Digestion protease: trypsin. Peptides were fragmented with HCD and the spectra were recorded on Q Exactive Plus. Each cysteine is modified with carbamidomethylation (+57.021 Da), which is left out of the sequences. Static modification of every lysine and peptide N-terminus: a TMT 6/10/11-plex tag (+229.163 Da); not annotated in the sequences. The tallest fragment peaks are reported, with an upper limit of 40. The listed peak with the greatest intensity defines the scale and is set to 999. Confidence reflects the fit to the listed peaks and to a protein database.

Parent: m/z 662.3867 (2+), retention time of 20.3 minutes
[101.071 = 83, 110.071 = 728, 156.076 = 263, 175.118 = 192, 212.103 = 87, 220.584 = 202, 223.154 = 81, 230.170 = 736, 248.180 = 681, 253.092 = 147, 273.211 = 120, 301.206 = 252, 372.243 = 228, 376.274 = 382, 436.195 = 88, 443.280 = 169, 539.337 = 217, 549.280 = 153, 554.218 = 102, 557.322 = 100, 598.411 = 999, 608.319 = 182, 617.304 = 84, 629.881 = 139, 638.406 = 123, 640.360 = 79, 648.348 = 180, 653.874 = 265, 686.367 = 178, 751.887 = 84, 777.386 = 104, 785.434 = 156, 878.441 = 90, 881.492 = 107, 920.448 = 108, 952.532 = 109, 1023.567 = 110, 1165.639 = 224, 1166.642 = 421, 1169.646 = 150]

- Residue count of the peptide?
  Length: 8 residues.

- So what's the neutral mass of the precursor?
  Mass (neutral) 1322.759 Da, computed as (m/z − 1.00728) × 2.

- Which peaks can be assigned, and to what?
  376.274 y1 +K | 539.337 y2 +Y | 638.406 y3 +V | 881.492 y5 +NE | 952.532 y6 +A | 1023.567 y7 +A | 301.206 b1 +A | 372.243 b2 +A | 443.280 b3 +A | 557.322 b4 +N | 686.367 b5 +E | 785.434 b6 +V | 273.211 a1 | 653.874 prec-17^2+ | 230.170 tag ion

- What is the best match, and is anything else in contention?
  AAANEVYK [99%]